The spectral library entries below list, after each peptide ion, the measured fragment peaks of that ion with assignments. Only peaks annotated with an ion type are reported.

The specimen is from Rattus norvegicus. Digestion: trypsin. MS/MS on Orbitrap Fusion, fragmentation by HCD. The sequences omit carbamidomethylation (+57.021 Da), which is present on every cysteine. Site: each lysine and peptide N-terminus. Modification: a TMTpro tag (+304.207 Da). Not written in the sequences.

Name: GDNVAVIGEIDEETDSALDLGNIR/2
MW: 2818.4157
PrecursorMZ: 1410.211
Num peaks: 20
175.119 28 y1
285.156 9 int(NVA)
305.214 34 tag ion
362.235 8 b1
385.220 7 y3-NH3
459.267 7 y4
477.262 36 b2
563.311 9 a3
572.351 100 y5
591.305 47 b3
662.378 34 a4
687.379 8 y6
690.373 46 b4
733.414 7 a5
761.410 73 b5
860.479 50 b6
958.529 45 y9
973.562 19 b7
1432.682 8 y13
1433.694 9 y13 M+1
Conf.: 0.99

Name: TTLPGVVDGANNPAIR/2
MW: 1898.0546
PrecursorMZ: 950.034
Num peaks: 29
175.119 18 y1
305.214 9 tag ion
378.267 6 a1
406.262 27 b1
439.266 11 y4-NH3
456.293 18 y4
468.245 5 int(PGVVD)
479.314 5 a2
489.299 13 b2-H2O
507.309 46 b2
553.309 6 y5-NH3
570.336 4 y5
592.398 22 a3
602.383 13 b3-H2O
620.393 43 b3
667.351 4 y6-NH3
774.467 6 b5
812.437 100 y8
873.536 8 b6
927.464 6 y9
941.029 4 prec-H2O++
972.604 4 b7
1026.532 7 y10
1087.631 6 b8
1182.622 6 y12
1262.653 3 y13-NH3
1279.674 56 y13
1392.758 7 y14
1493.805 8 y15
Conf.: 0.99